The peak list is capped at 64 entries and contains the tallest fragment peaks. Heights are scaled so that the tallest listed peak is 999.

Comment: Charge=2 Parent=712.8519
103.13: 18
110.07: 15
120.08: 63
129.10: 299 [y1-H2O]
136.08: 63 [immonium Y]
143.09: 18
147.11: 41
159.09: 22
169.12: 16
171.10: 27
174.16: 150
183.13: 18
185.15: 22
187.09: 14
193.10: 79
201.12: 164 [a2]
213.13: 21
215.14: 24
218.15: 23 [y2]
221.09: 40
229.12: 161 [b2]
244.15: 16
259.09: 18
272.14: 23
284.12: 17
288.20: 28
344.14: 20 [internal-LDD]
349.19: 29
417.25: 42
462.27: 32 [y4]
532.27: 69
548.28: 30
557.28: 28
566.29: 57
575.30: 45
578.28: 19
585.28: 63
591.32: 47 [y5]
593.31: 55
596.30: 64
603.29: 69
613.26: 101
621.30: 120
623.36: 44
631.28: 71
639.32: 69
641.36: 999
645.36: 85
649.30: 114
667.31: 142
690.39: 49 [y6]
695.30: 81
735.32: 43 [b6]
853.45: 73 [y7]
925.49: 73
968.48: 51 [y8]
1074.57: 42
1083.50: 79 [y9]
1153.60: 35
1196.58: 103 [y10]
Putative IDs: {"VELDDYVELMAK": 0.99}
Mods: none
Formula: C63H101N13O22S
Monoisotopic mass: 1423.6905 Da
Mass error: -0.9 ppm
Order taken from the database: V1-E2, L9-M10, A11-K12

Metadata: The protease used was trypsin.